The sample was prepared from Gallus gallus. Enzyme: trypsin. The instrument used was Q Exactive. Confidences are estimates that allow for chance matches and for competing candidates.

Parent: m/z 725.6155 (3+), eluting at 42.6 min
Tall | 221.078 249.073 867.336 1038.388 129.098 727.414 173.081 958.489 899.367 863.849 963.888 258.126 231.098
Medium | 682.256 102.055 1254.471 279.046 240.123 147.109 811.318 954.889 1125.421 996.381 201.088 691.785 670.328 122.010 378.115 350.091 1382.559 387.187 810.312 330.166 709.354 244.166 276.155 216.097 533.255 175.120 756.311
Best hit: VC(mmts)EASQEKEEEGGAC(mmts)EQEK (firm)
Error: -1.2 ppm
Bond coverage: 14 of 18
Peak identities:
y2 +EK	276.155
y4 +EQ	533.255
y5 +C(mmts)	682.256
y7 +GA	810.312
y8 +G	867.336
y9 +E	996.381
y10 +E	1125.421
y11 +E	1254.471
y12 +K	1382.559
y12 2+	691.785
y13 2+ +E	756.311
y15 2+ +SQ	863.849
y16 2+ +A	899.367
y17 2+ +E	963.888
y18 2+ +C(mmts)	1038.388
b2 +VC(mmts)	249.073
b3 +E	378.115
y3-NH3	387.187
y4-H2O 2+	258.126
y14-H2O 2+	811.318
y17-H2O 2+	954.889
a2	221.078
int(EA)	201.088
int(SQ)	216.097
int(C(mmts)E)	279.046
imm. E	102.055